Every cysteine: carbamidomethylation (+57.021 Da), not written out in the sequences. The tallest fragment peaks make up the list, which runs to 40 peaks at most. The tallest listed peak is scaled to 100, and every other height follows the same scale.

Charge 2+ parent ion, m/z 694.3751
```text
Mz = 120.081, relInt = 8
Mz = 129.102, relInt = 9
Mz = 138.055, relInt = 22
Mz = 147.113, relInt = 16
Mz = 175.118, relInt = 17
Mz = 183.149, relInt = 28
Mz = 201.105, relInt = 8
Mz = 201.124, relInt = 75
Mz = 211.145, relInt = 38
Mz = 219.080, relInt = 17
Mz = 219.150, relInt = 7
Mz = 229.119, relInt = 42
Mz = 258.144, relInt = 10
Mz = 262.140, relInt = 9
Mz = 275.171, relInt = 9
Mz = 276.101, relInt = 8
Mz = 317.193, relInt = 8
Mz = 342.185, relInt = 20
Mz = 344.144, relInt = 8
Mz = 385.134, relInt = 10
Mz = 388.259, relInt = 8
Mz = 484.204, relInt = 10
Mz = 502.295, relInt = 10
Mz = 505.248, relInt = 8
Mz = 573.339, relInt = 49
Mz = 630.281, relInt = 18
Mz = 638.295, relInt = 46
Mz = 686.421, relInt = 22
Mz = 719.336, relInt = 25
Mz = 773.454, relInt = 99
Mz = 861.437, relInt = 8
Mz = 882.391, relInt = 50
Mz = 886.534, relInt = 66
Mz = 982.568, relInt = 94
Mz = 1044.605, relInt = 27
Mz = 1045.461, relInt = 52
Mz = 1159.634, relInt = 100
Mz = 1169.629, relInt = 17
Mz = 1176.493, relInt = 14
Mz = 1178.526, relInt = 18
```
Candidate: VEDGTLSIANIQK
Confidence: 99%
Next best: nothing close
PTMs: none | Formula: C59H102N16O22 | Calculated mass: 1386.7355 Da | Error: +0.1 ppm | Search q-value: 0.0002 | Protein's organism: Trichoplusia ni | Neutral mass: 1386.736 Da
Peak labels:
* 147.113 = y1
* 275.171 = y2
* 388.259 = y3
* 502.295 = y4
* 573.339 = y5
* 686.421 = y6
* 773.454 = y7
* 886.534 = y8
* 1044.605 = y10
* 1159.634 = y11
* 229.119 = b2
* 344.144 = b3
* 129.102 = y1-H2O
* 258.144 = y2-NH3
* 484.204 = b5-H2O
* 201.124 = a2

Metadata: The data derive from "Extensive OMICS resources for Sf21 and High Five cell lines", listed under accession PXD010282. Species listed for the study: Spodoptera frugiperda and Trichoplusia ni. Conditions of this sample: strain: High Five; material: cells; extract: tryptic peptides, high pH reversed-phase prefractionated; method: MaxQuant Andromeda peak list, HCD FTMS. For digestion, trypsin was used. The peak lists were processed by MaxQuant, which moves fragments of known charge to their 1+ m/z.